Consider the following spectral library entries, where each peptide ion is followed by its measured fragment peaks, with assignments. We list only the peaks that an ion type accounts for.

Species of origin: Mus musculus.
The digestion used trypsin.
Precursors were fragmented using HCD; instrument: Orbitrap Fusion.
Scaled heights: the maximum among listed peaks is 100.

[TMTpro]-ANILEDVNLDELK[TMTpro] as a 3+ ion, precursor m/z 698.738
peak 102.055 3 <imm E>
peak 187.108 11 <int. DV-CO>
peak 200.139 9 <int. NI-CO>
peak 214.119 4 <int. VN>
peak 215.103 5 <int. DV>
peak 227.066 4 <int. ED-H2O>
peak 228.134 7 <int. NI>
peak 229.118 5 <int. LD>
peak 243.134 5 <int. LE>
peak 245.077 14 <int. ED>
peak 305.215 6 <cleaved tag>
peak 329.146 4 <int. DVN>
peak 340.151 3 <int. LED-H2O>
peak 343.162 5 <int. NLD>
peak 358.161 15 <int. LED>
peak 376.253 10 <b1>
peak 451.322 73 <y1>
peak 490.296 38 <b2>
peak 564.406 35 <y2>
peak 575.385 13 <a3>
peak 603.380 100 <b3>
peak 675.439 6 <y3-H2O>
peak 693.449 16 <y3>
peak 716.464 31 <b4>
peak 790.460 3 <y4-H2O>
peak 808.476 28 <y4>
peak 845.508 19 <b5>
peak 921.561 6 <y5>
peak 960.535 65 <b6>
peak 1035.602 5 <y6>
peak 1059.605 8 <b7>
peak 1173.649 7 <b8>
Reliability: very high

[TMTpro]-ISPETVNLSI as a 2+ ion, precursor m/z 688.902
peak 199.108 8 <int. PE-CO>
peak 200.140 23 <int. NL-CO>
peak 201.124 24 <y2-H2O>
peak 214.119 15 <int. VN>
peak 219.135 18 <y2>
peak 227.103 7 <int. PE>
peak 228.135 18 <int. NL>
peak 305.216 19 <cleaved tag>
peak 310.141 32 <int. PET-H2O>
peak 315.167 11 <int. TVN>
peak 328.151 7 <int. PET>
peak 390.305 13 <a1>
peak 418.301 63 <b1>
peak 487.323 14 <b2-H2O>
peak 505.333 83 <b2>
peak 731.429 78 <b4>
peak 804.480 11 <a5>
peak 814.466 100 <b5-H2O>
peak 832.477 93 <b5>
peak 913.539 11 <b6-H2O>
peak 931.547 23 <b6>
peak 1045.588 41 <b7>
Reliability: very high